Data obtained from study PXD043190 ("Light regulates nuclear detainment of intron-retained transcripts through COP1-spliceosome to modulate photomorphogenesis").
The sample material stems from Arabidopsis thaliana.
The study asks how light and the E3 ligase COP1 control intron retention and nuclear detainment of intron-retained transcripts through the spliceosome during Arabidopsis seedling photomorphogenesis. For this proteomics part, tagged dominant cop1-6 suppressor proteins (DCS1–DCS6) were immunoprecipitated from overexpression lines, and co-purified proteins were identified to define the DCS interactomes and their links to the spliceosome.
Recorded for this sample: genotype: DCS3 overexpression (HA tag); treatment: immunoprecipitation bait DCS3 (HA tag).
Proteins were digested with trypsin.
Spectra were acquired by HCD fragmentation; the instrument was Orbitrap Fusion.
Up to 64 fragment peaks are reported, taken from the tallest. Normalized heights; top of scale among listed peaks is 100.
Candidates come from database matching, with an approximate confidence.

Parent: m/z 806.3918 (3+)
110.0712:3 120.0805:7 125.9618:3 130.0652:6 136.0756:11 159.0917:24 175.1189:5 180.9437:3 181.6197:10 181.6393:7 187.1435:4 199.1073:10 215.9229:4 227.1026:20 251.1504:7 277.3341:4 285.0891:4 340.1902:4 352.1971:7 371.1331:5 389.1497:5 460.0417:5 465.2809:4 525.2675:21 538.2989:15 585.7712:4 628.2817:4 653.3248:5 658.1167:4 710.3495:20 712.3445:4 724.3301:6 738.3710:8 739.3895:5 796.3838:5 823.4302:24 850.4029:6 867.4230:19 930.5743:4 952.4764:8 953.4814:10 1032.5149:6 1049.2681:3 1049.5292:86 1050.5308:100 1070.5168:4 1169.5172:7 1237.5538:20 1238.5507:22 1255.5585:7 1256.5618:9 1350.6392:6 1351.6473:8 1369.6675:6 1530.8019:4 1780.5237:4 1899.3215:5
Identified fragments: H immonium (110.0712), Y immonium (136.0756), W immonium (159.0917), y1 (175.1189), PE-CO internal (199.1073), PE internal (227.1026), b2 (251.1504), b3 (352.1971), b4 (465.2809), y9++ (525.2675), y4 (538.2989), b11++ (628.2817), y5 (653.3248), y6 (710.3495), b7 (738.3710), y7 (823.4302), b8 (867.4230), y8 (952.4764), y9 (1049.5292), y9 isotope (1050.5308), b11-H2O (1237.5538), b11-H2O isotope (1238.5507), b11 (1255.5585), b11 isotope (1256.5618), b12-H2O (1350.6392), b12-H2O isotope (1351.6473)
Possible peptides:
1) LHTLSADEWDSIPEIGDYSLR | 0.99
Precursor mass error: -0.5 ppm
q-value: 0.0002
Precursor neutral mass: 2416.154 Da
Residues the ladder does not order: L1-H2, S5-D7, W9-S11, Y18-L20